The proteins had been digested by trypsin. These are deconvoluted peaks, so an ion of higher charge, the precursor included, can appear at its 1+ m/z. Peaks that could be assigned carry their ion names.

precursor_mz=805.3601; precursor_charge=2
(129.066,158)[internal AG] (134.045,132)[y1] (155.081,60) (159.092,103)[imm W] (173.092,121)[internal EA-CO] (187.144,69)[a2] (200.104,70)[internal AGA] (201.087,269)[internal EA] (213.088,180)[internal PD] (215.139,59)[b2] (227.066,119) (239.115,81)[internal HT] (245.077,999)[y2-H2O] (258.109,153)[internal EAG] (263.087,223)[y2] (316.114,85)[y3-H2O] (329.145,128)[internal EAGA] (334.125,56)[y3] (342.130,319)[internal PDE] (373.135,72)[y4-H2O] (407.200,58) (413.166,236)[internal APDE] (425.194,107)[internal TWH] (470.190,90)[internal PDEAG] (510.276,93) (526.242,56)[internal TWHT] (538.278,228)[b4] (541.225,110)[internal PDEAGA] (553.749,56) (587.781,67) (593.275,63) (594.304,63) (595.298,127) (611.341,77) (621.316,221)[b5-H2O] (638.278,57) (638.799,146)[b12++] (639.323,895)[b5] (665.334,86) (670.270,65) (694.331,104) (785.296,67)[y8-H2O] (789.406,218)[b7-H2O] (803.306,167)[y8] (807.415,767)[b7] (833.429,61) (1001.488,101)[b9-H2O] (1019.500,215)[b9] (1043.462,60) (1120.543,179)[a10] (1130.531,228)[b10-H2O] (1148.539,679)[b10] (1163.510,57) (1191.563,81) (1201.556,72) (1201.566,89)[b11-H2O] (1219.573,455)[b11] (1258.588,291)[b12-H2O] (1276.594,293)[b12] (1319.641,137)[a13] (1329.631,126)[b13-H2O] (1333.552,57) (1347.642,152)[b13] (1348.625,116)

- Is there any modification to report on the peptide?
  The answer is no.

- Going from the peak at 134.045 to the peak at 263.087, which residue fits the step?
  Peak-to-peak difference 129.042; matches glutamate (E), residue mass 129.043.

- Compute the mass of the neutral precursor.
  That works out to 1608.706 Da: (m/z − 1.00728) × 2.

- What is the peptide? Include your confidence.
  LTWHTPAPDEAGAED (near certain)

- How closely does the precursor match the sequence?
  Referenced to the computed m/z of 805.3601, the error is 0.0 ppm.